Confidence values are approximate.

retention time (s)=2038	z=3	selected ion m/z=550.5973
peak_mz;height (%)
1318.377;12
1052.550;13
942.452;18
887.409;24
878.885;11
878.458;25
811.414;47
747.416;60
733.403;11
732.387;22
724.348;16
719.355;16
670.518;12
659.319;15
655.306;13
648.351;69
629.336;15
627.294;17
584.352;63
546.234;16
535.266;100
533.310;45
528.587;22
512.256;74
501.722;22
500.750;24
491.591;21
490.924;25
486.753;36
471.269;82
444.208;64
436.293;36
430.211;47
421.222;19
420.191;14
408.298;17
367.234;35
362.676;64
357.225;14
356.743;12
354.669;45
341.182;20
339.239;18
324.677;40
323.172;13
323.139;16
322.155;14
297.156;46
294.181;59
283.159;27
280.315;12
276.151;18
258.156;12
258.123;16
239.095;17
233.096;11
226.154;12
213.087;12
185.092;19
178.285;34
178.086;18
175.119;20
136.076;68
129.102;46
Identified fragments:
* 535.266 = y4
* 471.269 = y4-CH4SO
* 512.256 = y12³⁺
* 648.351 = y5
* 136.076 = imm(Y)
* 584.352 = y5-CH4SO
* 747.416 = y6-CH4SO
* 811.414 = y6
* 354.669 = b6²⁺
* 324.677 = y5²⁺
* 878.458 = y7-CH4SO
* 501.722 = b8²⁺
* 341.182 = b3
* 175.119 = y1
* 421.222 = y3
* 185.092 = a2
* 942.452 = y7
* 719.355 = y11²⁺
* 724.348 = internal PKTHEM
* 357.225 = y3-CH4SO
* 322.155 = y2
* 420.191 = b7²⁺
* 323.172 = b3-H2O
* 655.306 = y10²⁺
* 213.087 = b2
* 258.156 = y2-CH4SO
Best hit: DPKTHEMYLNVM[Oxidation]R
Chance of being right: 99%
Calculated mass: 1648.7701 Da | Precursor error: -0.0 ppm | Explained intensity: 49% | Protein's organism: Homo sapiens | Order not shown by the fragments: T4-E6

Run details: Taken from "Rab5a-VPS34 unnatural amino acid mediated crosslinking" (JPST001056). This sample is of Homo sapiens origin. Sample details: material: SDS-PAGE gel band of crosslinked product (~126 kDa); treatment: crosslinking with Rab5a(Q79L)-GTP carrying BrCO6K at position 84; crosslinking partner: VPS34 alone. The proteins underwent trypsin digestion. Spectrometer: Orbitrap Fusion Lumos.